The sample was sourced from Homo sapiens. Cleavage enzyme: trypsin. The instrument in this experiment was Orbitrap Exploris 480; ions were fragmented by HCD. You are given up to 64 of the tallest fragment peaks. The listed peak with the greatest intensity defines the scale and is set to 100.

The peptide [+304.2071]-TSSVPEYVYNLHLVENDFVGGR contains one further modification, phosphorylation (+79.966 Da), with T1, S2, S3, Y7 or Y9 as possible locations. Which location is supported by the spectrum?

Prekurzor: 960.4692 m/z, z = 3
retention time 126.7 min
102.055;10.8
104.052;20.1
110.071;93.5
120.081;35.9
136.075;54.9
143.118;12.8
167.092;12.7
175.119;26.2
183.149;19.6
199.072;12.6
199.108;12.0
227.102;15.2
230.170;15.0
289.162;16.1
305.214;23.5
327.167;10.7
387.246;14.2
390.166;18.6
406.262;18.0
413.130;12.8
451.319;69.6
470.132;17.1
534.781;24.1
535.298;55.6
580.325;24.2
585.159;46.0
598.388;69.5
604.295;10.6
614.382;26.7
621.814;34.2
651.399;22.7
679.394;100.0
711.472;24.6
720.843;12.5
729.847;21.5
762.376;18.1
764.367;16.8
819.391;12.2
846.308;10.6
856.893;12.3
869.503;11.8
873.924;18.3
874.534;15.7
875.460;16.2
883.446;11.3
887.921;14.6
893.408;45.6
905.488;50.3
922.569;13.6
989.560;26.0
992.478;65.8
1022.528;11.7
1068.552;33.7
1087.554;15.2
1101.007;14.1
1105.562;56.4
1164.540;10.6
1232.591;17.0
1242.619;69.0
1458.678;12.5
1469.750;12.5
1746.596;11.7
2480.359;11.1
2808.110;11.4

So it is Y9: [+304.2071]-TSSVPEYVY[+79.9663]NLHLVENDFVGGR. Checked against y_14++ at 856.893 and b_7 at 1068.552: Y9 fits, no fit for Y7. Checked against b_4 at 679.394, b_6 at 905.488 and b_7 at 1068.552: Y9 fits, no fit for S3. Evidence: b_4 at 679.394, b_6 at 905.488 and b_7 at 1068.552. Fits Y9. Does not fit S2.

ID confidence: high, 99%
Annotated peaks: imm. E 102.06, imm. H 110.07, imm. F 120.08, imm. Y 136.08, y_1 175.12, internal PE-CO 199.11, internal PE 227.10, y_3 289.16, tag ion 305.21, internal PEY 390.17, b_1 406.26, y_5 535.30, b_3 580.33, y_11++ 621.81, a_4 651.40, b_4 679.39, y_7 764.37, internal PEYVY[+79.9663]N 846.31, y_14++ 856.89, b_12++ 887.92, y_8 893.41, b_6 905.49, y_9 992.48, b_7 1068.55, y_10-H2O 1087.55, y_18++ 1101.01, y_10 1105.56, b_17-NH3++ 1164.54, y_11 1242.62, y_13 1469.75